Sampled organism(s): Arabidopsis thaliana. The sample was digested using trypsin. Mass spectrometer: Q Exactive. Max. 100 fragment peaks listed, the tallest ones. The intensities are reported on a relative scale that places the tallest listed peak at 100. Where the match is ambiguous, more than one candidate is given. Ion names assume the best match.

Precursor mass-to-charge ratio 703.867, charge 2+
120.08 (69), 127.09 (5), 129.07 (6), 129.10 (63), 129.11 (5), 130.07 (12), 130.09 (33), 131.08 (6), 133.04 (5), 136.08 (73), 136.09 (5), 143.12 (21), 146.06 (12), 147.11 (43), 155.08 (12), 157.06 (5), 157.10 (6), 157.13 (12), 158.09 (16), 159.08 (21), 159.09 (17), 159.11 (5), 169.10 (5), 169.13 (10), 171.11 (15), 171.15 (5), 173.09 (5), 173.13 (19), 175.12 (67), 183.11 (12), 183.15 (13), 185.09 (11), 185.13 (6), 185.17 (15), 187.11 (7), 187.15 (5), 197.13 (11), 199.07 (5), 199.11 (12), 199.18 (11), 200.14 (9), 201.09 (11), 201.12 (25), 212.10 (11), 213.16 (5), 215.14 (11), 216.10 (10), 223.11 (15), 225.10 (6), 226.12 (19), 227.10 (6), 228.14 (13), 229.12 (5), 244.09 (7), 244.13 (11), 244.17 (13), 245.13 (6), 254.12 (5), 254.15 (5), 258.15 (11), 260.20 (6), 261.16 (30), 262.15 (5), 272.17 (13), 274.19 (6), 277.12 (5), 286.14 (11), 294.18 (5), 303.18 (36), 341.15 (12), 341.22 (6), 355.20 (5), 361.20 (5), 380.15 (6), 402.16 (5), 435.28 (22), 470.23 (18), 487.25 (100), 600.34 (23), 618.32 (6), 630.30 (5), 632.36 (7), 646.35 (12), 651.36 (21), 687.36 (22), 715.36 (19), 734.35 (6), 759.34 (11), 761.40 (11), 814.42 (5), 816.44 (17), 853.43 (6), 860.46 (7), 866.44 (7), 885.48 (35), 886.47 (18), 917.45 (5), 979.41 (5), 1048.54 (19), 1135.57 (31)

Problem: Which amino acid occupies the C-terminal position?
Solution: K, that is, lysine.

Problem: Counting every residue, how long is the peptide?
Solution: Residue count: 13.

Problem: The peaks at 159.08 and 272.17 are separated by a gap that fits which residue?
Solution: That is a gap of 113.09, so it matches leucine or isoleucine (L/I) (residue mass 113.08).

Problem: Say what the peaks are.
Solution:
147.11 y1 +K
261.16 y2 +N
487.25 y4 +PE
600.34 y5 +L
715.36 y6 +D
885.48 y8 +GL
1048.54 y9 +Y
1135.57 y10 +S
159.08 b2 +TG
272.17 b3 +I
129.10 y1-H2O
130.09 y1-NH3
244.13 y2-NH3
470.23 y4-NH3
254.15 b3-H2O
131.08 a2
244.17 a3
258.15 internal GIS
341.15 internal PEN
136.08 imm Y

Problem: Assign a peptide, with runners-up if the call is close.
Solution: TGISYGLDLPENK [99%]

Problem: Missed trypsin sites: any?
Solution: No.

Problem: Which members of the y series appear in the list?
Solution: y1, y2, y4, y5, y6, y8, y9 and y10.

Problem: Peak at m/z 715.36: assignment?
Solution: The signal at m/z 715.36 corresponds to y6, namely the last 6 residues (DLPENK), charge 1+.